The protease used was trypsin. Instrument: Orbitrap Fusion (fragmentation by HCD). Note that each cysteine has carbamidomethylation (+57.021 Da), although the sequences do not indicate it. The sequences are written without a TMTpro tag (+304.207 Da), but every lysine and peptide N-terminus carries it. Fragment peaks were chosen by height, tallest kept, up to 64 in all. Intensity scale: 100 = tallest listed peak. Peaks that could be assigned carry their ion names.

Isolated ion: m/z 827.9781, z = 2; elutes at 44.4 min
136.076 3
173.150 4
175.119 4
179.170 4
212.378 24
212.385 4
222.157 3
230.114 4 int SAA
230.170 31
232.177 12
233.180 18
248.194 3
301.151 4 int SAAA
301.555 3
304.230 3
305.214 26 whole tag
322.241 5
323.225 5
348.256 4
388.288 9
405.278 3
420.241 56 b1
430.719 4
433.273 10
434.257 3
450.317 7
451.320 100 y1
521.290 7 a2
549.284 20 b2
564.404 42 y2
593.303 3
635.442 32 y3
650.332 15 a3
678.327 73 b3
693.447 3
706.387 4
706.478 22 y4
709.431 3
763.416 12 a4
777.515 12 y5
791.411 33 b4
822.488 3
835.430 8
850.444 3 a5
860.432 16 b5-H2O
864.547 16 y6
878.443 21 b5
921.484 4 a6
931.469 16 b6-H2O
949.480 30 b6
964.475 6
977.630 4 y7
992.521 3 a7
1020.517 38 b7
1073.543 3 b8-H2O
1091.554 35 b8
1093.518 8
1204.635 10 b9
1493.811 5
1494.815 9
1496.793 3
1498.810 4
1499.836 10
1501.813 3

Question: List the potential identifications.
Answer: DEEISAAAIK
Chance of being right: 99%
Probably co-isolated: QCLEEELK, 2+, precursor 828.96. Ions: b2 593.303, y3 693.447, b3 706.387, y4 822.488, b4 835.430, b5 964.475, b6 1093.518